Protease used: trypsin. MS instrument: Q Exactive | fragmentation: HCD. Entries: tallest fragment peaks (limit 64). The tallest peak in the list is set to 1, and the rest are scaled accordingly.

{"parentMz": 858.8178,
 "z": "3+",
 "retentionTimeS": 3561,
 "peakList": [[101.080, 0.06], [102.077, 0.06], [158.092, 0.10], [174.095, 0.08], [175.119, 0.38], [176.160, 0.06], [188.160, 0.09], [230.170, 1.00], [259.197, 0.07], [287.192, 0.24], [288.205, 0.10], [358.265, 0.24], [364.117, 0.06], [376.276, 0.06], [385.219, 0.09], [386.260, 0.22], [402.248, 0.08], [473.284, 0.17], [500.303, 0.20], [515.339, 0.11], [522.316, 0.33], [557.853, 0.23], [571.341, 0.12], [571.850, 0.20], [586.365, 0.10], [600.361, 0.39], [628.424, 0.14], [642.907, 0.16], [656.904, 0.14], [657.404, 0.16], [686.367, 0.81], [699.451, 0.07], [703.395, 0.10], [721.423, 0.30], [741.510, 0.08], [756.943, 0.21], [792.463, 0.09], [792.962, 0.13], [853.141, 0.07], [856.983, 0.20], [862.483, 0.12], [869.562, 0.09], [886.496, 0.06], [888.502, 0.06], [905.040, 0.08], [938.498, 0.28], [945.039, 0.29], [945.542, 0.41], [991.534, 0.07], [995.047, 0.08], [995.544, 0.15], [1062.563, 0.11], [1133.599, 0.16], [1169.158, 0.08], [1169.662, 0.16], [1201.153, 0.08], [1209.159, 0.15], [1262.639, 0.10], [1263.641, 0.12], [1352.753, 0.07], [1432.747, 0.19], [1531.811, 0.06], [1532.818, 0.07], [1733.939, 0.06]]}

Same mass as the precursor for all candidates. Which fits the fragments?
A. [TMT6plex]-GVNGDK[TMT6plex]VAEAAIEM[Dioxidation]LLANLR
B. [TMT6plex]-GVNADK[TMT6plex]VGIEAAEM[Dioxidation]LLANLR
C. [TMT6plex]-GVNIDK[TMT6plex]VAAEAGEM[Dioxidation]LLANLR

Option B: [TMT6plex]-GVNADK[TMT6plex]VGIEAAEM[Dioxidation]LLANLR.

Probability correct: 0.90
Peak annotations: 175.119 y1 +R; 288.205 y2 +L; 402.248 y3 +N; 473.284 y4 +A; 586.365 y5 +L; 699.451 y6 +L; 862.483 y7 +M[Dioxidation]; 1062.563 y9 +AE; 1133.599 y10 +A; 1262.639 y11 +E; 1432.747 y13 +GI; 1531.811 y14 +V; 945.039 y15++ +K[TMT6plex]; 287.192 b1 +[TMT6plex]-G; 386.260 b2 +V; 500.303 b3 +N; 571.341 b4 +A; 686.367 b5 +D; 522.316 b6++ +K[TMT6plex]; 571.850 b7++ +V; 600.361 b8++ +G; 656.904 b9++ +I; 721.423 b10++ +E; 756.943 b11++ +A; 792.463 b12++ +A; 856.983 b13++ +E; 938.498 b14++ +M[Dioxidation]; 995.047 b15++ +L; 158.092 y1-NH3; 385.219 y3-NH3; 259.197 a1; 358.265 a2; 853.141 parent-NH3+++; 364.117 internal AEM[Dioxidation]; 230.170 intact tag; 657.404 b9++ isotope; 792.962 b12++ isotope; 945.542 y15++ isotope; 995.544 b15++ isotope; 1263.641 y11 isotope; 1532.818 y14 isotope